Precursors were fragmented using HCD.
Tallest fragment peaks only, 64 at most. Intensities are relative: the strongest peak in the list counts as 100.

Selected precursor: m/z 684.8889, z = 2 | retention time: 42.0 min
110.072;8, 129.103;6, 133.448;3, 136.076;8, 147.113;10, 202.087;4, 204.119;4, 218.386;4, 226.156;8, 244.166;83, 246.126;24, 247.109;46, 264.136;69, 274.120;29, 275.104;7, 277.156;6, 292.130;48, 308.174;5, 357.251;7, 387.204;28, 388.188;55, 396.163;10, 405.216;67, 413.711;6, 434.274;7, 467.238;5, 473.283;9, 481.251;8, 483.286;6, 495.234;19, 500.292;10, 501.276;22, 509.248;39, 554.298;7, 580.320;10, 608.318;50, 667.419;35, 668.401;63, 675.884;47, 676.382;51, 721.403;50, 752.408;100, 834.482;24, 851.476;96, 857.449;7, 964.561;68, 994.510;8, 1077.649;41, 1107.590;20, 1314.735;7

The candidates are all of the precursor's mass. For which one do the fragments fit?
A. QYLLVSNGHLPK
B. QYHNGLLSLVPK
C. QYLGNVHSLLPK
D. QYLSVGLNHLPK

QYLLVSNGHLPK, option A.

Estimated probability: 0.99
Ions assigned: 110.072 imm(H), 129.103 y1-H2O+, 136.076 imm(Y), 147.113 y1+, 226.156 y2-H2O+, 244.166 y2+, 264.136 a2+, 274.120 b2-H2O+, 275.104 b2-NH3+, 277.156 internal YL, 292.130 b2+, 308.174 internal GHL, 357.251 y3+, 387.204 b3-H2O+, 388.188 b3-NH3+, 396.163 internal SNGH, 405.216 b3+, 500.292 b4-H2O+, 501.276 b4-NH3+, 554.298 b10-H2O++, 675.884 precursor-H2O++, 676.382 precursor-H2O++ isotope, 752.408 y7+, 851.476 y8+, 857.449 b8-H2O+, 964.561 y9+, 994.510 b9-H2O+, 1077.649 y10+, 1107.590 b10-H2O+